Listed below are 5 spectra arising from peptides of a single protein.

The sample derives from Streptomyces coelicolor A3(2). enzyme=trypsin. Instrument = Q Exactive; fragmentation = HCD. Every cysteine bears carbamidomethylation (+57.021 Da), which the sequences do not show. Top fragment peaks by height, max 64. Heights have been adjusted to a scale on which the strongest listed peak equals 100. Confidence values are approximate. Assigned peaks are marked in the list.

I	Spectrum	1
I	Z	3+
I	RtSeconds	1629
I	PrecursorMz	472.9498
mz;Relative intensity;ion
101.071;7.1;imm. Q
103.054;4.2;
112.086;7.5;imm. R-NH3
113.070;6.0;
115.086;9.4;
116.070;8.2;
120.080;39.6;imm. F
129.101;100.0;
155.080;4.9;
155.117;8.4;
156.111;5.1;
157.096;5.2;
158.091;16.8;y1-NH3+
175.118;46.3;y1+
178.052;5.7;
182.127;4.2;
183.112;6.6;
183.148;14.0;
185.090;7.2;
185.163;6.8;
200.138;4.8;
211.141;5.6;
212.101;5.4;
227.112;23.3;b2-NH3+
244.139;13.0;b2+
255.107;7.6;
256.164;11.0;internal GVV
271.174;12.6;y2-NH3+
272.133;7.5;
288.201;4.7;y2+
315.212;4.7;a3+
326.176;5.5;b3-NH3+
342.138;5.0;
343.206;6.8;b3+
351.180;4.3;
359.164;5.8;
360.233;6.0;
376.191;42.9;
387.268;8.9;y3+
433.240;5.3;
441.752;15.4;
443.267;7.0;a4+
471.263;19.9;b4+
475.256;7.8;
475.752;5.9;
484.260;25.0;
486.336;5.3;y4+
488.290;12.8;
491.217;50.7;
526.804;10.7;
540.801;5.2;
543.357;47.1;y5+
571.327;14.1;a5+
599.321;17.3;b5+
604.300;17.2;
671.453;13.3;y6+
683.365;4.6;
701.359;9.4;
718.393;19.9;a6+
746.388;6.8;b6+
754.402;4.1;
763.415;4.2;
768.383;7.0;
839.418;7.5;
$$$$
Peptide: SRVQQFKGVVIR 0.99

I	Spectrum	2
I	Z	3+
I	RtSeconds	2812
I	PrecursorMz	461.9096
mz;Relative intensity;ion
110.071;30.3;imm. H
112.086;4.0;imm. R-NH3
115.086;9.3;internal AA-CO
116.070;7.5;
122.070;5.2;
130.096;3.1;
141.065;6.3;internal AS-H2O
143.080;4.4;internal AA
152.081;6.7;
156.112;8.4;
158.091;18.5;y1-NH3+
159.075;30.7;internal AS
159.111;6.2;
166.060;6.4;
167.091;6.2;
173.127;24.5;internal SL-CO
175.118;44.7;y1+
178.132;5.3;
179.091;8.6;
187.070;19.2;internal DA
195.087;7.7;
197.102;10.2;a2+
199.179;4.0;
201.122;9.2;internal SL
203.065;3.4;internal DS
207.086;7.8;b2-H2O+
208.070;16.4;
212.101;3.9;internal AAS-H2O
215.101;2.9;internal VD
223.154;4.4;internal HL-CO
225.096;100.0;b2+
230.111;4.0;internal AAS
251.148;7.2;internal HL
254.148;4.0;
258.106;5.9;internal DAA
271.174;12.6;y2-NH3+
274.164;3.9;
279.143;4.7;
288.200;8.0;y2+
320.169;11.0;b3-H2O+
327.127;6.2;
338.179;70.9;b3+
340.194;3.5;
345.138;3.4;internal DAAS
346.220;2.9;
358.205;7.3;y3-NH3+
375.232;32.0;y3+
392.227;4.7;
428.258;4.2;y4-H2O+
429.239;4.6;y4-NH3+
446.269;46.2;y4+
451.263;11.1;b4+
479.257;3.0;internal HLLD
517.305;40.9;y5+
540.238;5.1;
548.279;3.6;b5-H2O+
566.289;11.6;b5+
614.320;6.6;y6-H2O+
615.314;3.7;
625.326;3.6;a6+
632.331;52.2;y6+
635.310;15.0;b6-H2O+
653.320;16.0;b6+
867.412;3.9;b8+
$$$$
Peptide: SHLLDSVDAASLR 0.99

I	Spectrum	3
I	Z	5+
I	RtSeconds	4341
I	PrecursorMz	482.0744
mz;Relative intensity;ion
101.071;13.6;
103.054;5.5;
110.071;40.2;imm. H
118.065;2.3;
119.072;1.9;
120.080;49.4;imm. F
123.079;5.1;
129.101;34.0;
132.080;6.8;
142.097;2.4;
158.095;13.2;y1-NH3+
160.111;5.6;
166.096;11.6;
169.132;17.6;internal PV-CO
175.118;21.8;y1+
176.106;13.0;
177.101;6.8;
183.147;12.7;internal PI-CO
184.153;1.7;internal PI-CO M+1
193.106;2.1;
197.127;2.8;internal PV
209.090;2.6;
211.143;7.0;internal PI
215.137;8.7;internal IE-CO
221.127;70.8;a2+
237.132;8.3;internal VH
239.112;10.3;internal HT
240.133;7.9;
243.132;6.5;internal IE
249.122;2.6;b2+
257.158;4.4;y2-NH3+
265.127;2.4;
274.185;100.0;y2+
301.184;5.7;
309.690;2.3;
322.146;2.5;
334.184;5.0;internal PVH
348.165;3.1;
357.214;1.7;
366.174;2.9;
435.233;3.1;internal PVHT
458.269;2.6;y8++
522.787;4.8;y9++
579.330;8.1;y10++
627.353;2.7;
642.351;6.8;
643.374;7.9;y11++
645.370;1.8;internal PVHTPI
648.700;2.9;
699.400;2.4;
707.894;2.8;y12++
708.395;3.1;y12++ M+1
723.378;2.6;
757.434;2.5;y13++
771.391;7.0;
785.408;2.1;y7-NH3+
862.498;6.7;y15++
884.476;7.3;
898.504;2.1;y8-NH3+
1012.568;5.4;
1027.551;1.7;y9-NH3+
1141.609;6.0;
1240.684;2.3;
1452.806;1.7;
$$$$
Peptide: TFPVHTPIVEKIELVTRGDVR 0.99

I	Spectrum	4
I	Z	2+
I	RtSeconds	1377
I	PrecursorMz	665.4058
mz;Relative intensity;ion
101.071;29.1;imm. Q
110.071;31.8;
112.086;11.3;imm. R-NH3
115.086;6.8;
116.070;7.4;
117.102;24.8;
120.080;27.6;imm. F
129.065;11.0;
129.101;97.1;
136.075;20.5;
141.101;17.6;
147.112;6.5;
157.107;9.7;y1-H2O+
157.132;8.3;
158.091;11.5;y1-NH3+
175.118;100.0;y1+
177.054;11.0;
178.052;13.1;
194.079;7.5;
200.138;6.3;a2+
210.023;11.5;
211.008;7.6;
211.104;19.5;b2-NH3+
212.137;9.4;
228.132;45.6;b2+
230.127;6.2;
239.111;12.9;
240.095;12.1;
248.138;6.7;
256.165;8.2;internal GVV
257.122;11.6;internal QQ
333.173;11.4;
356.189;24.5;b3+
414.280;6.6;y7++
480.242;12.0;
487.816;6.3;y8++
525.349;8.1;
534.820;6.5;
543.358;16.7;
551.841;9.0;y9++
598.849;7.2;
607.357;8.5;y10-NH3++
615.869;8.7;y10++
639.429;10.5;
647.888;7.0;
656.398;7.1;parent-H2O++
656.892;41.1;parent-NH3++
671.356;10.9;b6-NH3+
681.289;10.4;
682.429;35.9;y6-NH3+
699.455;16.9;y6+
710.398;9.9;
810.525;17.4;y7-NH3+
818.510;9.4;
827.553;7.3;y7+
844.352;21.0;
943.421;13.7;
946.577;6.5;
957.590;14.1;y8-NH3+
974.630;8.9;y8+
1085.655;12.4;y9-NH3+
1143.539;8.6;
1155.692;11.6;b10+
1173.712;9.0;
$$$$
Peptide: VQQFKGVVIRR 0.99

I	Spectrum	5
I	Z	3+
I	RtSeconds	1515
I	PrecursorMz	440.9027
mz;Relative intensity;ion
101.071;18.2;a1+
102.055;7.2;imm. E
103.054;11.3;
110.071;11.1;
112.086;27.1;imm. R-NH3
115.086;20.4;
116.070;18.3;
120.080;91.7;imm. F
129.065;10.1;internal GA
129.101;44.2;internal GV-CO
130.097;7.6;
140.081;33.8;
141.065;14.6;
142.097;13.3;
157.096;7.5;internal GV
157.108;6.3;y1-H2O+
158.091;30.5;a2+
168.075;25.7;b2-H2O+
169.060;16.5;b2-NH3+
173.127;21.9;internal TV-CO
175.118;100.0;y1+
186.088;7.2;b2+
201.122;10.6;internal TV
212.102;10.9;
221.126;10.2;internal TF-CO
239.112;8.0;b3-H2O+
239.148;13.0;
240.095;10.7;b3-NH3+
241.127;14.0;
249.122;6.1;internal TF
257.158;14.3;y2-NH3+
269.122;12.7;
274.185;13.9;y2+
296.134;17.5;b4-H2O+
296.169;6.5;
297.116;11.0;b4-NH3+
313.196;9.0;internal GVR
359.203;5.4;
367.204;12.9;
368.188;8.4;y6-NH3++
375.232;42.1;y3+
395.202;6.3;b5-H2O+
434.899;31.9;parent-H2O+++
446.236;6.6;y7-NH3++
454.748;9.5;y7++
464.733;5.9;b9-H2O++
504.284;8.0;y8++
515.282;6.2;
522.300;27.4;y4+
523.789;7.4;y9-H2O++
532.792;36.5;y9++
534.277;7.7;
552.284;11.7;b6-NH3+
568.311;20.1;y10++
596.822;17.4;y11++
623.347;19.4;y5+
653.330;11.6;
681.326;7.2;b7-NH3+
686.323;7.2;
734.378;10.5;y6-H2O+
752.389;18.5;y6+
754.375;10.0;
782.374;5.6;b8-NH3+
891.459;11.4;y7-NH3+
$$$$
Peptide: QGAGVRETFTVR 0.99

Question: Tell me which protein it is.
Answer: Large ribosomal subunit protein bL19 (rplS, P0A477).

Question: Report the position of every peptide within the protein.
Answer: SHLLDSVDAASLR (2-14), SRVQQFKGVVIR (38-49), VQQFKGVVIRR (40-50), QGAGVRETFTVR (51-62), TFPVHTPIVEKIELVTRGDVR (73-93).

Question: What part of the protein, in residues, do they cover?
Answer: The peptides include 59 of the 116 residues of the protein (51%).